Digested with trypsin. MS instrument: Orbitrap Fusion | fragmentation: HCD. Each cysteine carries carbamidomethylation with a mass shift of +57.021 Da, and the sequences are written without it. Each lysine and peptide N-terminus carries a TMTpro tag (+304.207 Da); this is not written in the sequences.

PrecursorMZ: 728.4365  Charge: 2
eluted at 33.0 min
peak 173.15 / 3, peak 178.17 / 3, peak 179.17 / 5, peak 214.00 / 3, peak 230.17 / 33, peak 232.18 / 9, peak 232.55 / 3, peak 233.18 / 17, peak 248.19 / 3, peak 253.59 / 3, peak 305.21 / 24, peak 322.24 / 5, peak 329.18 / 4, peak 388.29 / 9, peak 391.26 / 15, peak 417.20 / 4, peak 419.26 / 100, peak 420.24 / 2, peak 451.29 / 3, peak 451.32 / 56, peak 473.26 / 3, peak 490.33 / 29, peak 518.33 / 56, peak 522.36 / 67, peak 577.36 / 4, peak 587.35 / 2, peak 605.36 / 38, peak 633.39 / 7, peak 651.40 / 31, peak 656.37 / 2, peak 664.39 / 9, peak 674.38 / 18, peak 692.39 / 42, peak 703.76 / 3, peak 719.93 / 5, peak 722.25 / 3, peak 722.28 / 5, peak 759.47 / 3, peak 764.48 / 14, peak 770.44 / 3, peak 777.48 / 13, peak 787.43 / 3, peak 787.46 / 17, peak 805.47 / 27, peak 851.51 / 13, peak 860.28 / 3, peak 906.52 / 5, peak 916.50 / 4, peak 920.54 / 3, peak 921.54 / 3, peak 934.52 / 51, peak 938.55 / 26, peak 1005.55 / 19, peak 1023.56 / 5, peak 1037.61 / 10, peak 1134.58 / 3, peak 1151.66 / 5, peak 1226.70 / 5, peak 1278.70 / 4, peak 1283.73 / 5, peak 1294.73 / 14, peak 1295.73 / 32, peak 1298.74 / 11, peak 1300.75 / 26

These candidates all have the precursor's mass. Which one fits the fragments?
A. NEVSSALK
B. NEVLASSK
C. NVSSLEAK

C, that is, NVSSLEAK.

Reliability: 99%
Peak identities:
y1 451.32
y2 522.36
y3 651.40
y4 764.48
y5 851.51
y6 938.55
y7 1037.61
b1 419.26
b2 518.33
b3 605.36
b4 692.39
b5 805.47
b6 934.52
b7 1005.55
y3-H2O 633.39
y6-H2O 920.54
b3-H2O 587.35
b4-H2O 674.38
b5-H2O 787.46
b6-H2O 916.50
a1 391.26
a2 490.33
a3 577.36
a4 664.39
a5 777.48
a6 906.52
precursor-NH3^2 719.93
int. SSLE 417.20
whole tag 305.21
y6-H2O M+1 921.54